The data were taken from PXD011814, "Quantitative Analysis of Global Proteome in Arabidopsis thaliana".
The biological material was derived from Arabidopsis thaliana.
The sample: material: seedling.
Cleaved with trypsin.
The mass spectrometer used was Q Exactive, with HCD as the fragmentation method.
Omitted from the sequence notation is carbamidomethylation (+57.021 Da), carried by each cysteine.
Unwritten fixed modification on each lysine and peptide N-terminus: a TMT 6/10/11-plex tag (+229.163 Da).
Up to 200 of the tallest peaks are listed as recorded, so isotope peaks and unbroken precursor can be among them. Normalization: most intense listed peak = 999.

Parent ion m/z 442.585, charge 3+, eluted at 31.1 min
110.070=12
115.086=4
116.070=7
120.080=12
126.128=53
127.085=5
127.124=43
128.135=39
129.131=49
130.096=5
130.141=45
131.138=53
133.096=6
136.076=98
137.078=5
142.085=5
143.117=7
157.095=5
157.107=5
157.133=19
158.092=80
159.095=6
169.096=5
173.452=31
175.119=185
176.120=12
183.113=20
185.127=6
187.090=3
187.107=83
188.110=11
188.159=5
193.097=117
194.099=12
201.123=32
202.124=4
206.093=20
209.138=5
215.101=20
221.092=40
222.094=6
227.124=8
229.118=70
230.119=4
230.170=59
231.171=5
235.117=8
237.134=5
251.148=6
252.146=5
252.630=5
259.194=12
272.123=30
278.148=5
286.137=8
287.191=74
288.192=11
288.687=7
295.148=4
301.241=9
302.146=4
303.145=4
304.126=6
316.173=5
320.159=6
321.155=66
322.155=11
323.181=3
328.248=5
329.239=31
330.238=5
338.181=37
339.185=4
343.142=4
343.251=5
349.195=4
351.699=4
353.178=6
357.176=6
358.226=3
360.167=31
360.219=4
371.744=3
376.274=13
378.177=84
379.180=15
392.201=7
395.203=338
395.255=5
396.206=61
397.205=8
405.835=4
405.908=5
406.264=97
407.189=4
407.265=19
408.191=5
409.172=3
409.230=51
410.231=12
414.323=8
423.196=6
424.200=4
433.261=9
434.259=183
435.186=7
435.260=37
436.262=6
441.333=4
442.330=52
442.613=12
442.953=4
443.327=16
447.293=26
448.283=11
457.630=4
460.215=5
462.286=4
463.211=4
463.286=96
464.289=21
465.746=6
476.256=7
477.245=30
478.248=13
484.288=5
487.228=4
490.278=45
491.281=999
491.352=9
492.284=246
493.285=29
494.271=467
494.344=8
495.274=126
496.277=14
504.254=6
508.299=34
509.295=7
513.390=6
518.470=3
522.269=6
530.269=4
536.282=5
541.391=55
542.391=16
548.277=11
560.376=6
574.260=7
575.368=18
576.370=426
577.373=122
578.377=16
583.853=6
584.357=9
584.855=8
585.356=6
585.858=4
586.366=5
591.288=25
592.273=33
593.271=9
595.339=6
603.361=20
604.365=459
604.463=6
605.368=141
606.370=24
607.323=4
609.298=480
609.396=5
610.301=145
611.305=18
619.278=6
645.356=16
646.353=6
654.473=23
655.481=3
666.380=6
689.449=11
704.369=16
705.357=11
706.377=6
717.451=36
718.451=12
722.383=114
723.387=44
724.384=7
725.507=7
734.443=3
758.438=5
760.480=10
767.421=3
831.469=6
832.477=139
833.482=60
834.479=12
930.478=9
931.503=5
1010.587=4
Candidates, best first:
* GFGILDVGYR	very high
Mods: only the fixed ones | Theoretical neutral mass: 1324.7342 Da | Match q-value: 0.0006 | Neutral mass: 1324.733 Da | Stretches of unproven order: none
Interpreted peaks:
491.281 b3
609.298 y5
494.271 y4
604.365 b4
576.370 a4
395.203 y3
492.284 b3+i
175.119 y1
434.259 b2
610.301 y5+i
605.368 b4+i
832.477 b6
495.274 y4+i
577.373 a4+i
193.097 int(GY-28)
722.383 y6
136.076 imm(Y)
406.264 a2
463.286 a3
378.177 y3-17
187.107 int(DV-28)
158.092 y1-17
287.191 b1
229.118 int(LD)
321.155 y2-17
396.206 y3+i
833.482 b6+i
230.170 whole tag
126.128 tag reporter
131.138 tag reporter
409.230 y7-18^2
129.131 tag reporter
130.141 tag reporter
723.387 y6+i
127.124 tag reporter
221.092 int(GY)
128.135 tag reporter
338.181 y2
435.260 b2+i
717.451 b5
592.273 y5-17
201.123 int(LD-28)
272.123 int(DVG)
477.245 y4-17
493.285 b3+2i
591.288 y5-18
606.370 b4+2i
464.289 a3+i
215.101 int(DV)
407.265 a2+i
611.305 y5+2i
704.369 y6-18
578.377 a4+2i
379.180 y3-17+i
496.277 y4+2i
478.248 y4-17+i
834.479 b6+2i
194.099 int(GY-28)+i
176.120 y1+i
120.080 imm(F)
259.194 a1
718.451 b5+i
705.357 y6-17
288.192 b1+i
188.110 int(DV-28)+i
593.271 y5-17+i
397.205 y3+2i
435.186 int(DVGY)
724.384 y6+2i
436.262 b2+2i
222.094 int(GY)+i
320.159 int(VGY)
353.178 y6-17^2
159.095 y1-17+i
157.107 y1-18
137.078 imm(Y)+i
231.171 whole tag+i
230.119 int(LD)+i
339.185 y2+i
202.124 int(LD-28)+i